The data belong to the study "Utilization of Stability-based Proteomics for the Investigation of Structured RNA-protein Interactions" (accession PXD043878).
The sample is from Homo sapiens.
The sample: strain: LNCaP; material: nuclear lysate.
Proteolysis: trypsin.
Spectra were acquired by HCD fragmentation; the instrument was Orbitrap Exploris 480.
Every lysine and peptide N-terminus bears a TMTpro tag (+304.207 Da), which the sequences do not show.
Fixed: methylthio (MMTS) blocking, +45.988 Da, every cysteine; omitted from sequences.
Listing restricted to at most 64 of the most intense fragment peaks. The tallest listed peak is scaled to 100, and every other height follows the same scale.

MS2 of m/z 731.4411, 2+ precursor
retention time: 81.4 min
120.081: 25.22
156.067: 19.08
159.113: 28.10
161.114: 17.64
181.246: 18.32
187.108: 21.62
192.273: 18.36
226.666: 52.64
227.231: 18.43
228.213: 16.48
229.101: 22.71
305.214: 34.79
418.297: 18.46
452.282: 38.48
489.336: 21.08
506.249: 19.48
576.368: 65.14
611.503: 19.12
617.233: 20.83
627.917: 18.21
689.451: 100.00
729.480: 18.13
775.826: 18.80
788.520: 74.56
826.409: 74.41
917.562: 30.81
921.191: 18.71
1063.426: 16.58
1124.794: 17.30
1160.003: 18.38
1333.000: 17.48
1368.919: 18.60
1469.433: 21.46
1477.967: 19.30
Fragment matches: whole tag (305.214); b1 (418.297); b2 (489.336); b3 (576.368); b4 (689.451); b5 (788.520); b6 (917.562)
Top candidate: LASIVEQVSVL, 99%
Modifications: only the fixed ones; Molecular formula: C60[13C]7H117N13[15N]2O20; Monoisotopic mass: 1460.8775 Da; Bonds covered: 6 of 10; Protein: Delta-1-pyrroline-5-carboxylate synthase (ALDH18A1, P54886); Observed mass: 1460.868 Da; Cleavage: one end was not made by the enzyme